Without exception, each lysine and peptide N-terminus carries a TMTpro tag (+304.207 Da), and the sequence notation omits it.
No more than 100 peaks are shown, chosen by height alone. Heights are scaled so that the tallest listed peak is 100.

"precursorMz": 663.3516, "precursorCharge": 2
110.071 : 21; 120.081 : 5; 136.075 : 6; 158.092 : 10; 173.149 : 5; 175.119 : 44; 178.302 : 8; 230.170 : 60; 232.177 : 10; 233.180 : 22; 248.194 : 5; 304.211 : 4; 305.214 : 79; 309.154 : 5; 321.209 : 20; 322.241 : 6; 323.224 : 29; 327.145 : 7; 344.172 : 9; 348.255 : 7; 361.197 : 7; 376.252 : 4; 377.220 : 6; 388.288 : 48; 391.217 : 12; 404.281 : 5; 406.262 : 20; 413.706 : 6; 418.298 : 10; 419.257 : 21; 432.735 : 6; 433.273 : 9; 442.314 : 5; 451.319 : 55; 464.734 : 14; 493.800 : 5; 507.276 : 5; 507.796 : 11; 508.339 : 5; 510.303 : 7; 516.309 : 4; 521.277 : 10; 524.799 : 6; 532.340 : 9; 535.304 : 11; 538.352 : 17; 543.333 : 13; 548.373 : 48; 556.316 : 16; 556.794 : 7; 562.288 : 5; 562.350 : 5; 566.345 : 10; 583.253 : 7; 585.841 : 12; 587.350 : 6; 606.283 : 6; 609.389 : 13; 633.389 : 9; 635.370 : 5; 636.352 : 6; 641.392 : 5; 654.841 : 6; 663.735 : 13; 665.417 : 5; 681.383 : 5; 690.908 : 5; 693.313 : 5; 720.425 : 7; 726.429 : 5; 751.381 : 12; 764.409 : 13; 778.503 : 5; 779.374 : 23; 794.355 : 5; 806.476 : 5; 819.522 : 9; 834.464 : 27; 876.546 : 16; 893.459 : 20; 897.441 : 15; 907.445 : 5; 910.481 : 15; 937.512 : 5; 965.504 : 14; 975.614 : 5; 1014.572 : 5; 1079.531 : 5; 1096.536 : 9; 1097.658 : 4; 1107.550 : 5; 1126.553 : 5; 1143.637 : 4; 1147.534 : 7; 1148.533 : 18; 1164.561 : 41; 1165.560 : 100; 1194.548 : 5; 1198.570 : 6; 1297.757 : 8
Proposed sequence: NLTSNMWR
Reliability: highly likely, 90%
Runners-up: none
PTMs: only the fixed ones; Mass error: +0.3 ppm; Cleavages seen: 7 of 7; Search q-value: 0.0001; From protein: Proteasome adapter and scaffold protein ECM29 (Ecpas, Q6PDI5); Residues: 1165-1172; Species: Mus musculus; Measured neutral mass: 1324.689 Da; Order taken from the database: none
What each peak is:
  158.092 y1-NH3
  175.119 y1
  305.214 intact tag
  344.172 y2-NH3
  361.197 y2
  419.257 b1
  532.340 b2
  606.283 y4
  633.389 b3
  654.841 precursor-NH3++
  693.313 y5
  720.425 b4
  794.355 y6
  834.464 b5
  907.445 y7
  937.512 a6
  965.504 b6

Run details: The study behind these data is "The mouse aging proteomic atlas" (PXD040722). Organism(s): Mus musculus. Experimental condition: strain: C57BL/6J; genotype: wild type; mixed in run: ages 6, 15, 24 and 30 months. Digested with trypsin. These spectra were measured on Orbitrap Fusion Lumos.